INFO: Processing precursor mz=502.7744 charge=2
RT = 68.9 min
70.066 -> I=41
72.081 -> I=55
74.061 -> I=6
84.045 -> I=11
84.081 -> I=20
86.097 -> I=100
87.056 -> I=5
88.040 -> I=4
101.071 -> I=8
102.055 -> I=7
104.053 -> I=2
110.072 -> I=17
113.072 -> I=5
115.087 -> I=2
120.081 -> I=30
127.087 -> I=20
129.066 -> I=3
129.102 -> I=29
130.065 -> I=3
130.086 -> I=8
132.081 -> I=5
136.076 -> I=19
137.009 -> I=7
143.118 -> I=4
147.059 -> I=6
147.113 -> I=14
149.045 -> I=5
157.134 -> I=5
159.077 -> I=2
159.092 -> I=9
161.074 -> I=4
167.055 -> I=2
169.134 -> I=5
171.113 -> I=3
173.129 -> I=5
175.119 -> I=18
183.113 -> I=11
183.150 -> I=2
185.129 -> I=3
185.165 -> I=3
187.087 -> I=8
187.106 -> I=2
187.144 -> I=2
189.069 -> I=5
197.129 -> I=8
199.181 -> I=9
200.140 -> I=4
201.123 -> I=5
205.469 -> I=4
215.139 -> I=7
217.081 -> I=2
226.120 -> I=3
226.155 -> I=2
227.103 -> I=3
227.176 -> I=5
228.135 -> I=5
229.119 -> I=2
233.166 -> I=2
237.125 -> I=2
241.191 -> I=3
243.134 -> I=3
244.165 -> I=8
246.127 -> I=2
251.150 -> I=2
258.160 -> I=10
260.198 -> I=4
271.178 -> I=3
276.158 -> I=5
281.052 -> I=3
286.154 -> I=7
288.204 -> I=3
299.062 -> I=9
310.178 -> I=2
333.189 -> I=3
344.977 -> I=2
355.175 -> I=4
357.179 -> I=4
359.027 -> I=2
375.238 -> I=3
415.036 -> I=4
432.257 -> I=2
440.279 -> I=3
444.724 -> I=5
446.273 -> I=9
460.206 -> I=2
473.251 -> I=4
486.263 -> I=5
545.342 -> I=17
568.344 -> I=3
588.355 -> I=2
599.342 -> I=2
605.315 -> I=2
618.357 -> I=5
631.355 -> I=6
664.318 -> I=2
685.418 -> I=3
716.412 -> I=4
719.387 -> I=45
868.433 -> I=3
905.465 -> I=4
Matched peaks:
mz,ion
72.081,imm(V)
86.097,imm(L/I)
159.092,imm(W)
175.119,y(1)
258.160,a(2)
271.178,y(2)-NH3
286.154,b(2)
288.204,y(2)
375.238,y(3)
444.724,y(7)-NH3++
446.273,y(4)
460.206,b(3)
545.342,y(5)
719.387,y(6)
905.465,y(7)
Best hit: VWC(pam)VASLR, probability 90%
PTMs: propionamide on C3
Theoretical neutral mass: 1003.5273 Da
Error: +6.9 ppm
Share of listed intensity explained: 36%
Backbone bonds with an ion: 7 of 7
Protein match: Coatomer subunit beta' (COPB2, P35606)
Protein's organism: Homo sapiens
Precursor neutral mass: 1003.534 Da
Stretches of unproven order: none

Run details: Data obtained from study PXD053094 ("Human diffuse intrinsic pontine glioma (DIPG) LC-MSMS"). Taxon: Homo sapiens. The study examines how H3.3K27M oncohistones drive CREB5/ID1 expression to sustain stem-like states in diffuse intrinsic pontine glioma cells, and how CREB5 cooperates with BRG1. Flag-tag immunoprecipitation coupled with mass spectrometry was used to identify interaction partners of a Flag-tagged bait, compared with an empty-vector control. Recorded for this sample: material: anti-Flag immunoprecipitate from whole-cell lysate; extract: Flag affinity pull-down, SDS-PAGE gel bands. Digested with trypsin. MS2 spectra: HCD, acquired on Q Exactive HF.